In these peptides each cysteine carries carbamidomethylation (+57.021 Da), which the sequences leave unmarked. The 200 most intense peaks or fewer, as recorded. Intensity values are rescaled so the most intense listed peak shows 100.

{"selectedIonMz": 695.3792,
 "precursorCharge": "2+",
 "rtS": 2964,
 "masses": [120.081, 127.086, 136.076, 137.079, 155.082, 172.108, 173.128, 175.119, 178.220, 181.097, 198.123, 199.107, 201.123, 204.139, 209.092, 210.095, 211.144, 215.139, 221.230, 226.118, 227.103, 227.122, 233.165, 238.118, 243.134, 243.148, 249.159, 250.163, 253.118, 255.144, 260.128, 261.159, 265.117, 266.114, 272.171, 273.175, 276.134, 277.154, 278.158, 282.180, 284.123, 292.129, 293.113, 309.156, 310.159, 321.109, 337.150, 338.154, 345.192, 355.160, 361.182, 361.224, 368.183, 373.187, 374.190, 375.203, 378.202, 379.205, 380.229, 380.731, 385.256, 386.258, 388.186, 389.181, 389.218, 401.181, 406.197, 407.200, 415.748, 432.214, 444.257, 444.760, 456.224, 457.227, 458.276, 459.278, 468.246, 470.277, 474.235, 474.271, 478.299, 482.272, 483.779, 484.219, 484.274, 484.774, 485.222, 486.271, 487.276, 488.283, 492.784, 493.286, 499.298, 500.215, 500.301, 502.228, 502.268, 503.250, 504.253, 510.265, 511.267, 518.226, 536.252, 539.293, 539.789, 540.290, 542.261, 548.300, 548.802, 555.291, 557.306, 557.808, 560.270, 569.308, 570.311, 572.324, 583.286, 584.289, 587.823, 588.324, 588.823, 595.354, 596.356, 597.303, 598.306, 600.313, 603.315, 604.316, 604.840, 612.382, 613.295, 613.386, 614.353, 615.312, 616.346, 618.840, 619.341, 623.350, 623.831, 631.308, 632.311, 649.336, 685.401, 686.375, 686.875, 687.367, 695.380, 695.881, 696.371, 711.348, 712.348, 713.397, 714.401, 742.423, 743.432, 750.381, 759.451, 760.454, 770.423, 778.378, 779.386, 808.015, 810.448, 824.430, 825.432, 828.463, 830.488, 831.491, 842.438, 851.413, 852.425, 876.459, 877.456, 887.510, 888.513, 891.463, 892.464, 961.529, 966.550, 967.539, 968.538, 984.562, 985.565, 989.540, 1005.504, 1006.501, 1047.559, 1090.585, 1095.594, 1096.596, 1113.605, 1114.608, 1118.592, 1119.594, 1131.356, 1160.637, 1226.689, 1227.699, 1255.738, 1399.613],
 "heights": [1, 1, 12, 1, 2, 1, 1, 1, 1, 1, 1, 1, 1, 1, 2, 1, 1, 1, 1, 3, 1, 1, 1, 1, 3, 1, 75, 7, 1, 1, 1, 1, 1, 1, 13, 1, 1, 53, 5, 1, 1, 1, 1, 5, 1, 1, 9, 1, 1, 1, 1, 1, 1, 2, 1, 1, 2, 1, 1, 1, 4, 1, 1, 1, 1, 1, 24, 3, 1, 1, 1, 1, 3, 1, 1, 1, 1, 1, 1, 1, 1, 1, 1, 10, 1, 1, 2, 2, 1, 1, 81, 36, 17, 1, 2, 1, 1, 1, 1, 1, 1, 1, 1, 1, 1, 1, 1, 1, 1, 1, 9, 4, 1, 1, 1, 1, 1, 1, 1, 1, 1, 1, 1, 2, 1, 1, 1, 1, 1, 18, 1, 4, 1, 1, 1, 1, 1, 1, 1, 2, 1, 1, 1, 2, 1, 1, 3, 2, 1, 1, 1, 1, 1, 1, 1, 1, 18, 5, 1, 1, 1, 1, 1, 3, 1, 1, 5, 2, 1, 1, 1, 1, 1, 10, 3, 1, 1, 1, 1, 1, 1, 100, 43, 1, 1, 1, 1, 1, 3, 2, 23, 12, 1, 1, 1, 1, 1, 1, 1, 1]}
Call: YIEPGAFINLPR [99%]
Modified residues: none | Mass error: -1.0 ppm | Intensity explained: 91% | Observed mass: 1388.744 Da | Residues whose order the peaks leave open: none
Peaks accounted for: 984.562 y9, 492.784 y9²⁺, 249.159 a2, 277.154 b2, 985.565 y9 13C, 493.286 y9²⁺ 13C, 406.197 b3, 1113.605 y10, 612.382 y5, 759.451 y6, 499.298 y4, 272.171 y2, 136.076 imm. Y, 1114.608 y10 13C, 887.510 y8, 557.306 y10²⁺, 250.163 a2 13C, 278.158 b2 13C, 760.454 y6 13C, 830.488 y7, 385.256 y3, 557.808 y10²⁺ 13C, 613.386 y5 13C, 888.513 y8 13C, 1095.594 y10-H2O, 407.200 b3 13C, 226.118 internal PGA, 695.380 precursor²⁺, 243.134 internal IE, 631.308 b6, 500.301 y4 13C, 209.092 internal EP-H2O, 695.881 precursor²⁺ 13C, 378.202 a3, 373.187 internal PGAF, 1096.596 y10-H2O 13C, 486.271 internal PGAFI, 155.082 internal PG, 831.491 y7 13C, 686.375 precursor-H2O²⁺, 548.300 y10-H2O²⁺, 380.229 y6²⁺, 686.875 precursor-H2O²⁺ 13C, 388.186 b3-H2O, 548.802 y10-H2O²⁺ 13C, 967.539 y9-NH3, 778.378 b7, 175.119 y1, 273.175 y2 13C, 276.134 internal GAF, 600.313 internal PGAFIN, 137.079 imm. Y 13C, 560.270 b5, 503.250 b4, 1226.689 y11, 482.272 y4-NH3, 595.354 y5-NH3, 215.139 internal IE-CO, 1118.592 b10, 255.144 y2-NH3, 444.257 y8²⁺, 603.315 a6, 891.463 b8, 199.107 internal EP-CO, 355.160 internal EPGA, 386.258 y3 13C, 227.103 internal EP, 120.081 imm. F, 779.386 b7 13C, 1227.699 y11 13C, 484.274 y9-NH3²⁺, 632.311 b6 13C, 379.205 a3 13C, 1119.594 b10 13C, 1005.504 b9, 266.114 internal EPG-H2O, 968.538 y9-NH3 13C, 375.203 internal FIN, 374.190 internal PGAF 13C, 444.760 y8²⁺ 13C, 487.276 internal PGAFI 13C, 233.165 internal FI-CO, 750.381 a7, 261.159 internal FI, 284.123 internal EPG, 380.731 y6²⁺ 13C, 742.423 y6-NH3, 389.218 internal GAFI, 210.095 internal EP-H2O 13C, 415.748 y7²⁺, 1006.501 b9 13C, 892.464 b8 13C, 484.774 y9-NH3²⁺ 13C, 604.840 y11-H2O²⁺, 127.086 internal PG-CO, 542.261 b5-H2O, 613.295 b6-H2O, 743.432 y6-NH3 13C, 211.144 internal LP, 227.122 internal PGA 13C, 504.253 b4 13C, 596.356 y5-NH3 13C, 1090.585 a10, 488.283 internal FINL, 604.316 a6 13C

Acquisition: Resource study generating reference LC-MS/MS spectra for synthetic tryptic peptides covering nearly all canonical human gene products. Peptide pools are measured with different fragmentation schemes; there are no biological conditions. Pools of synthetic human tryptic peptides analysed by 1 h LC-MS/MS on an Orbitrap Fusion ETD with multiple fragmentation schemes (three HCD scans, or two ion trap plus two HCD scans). The experiment used HCD for fragmentation. The sample consists of synthetic peptides.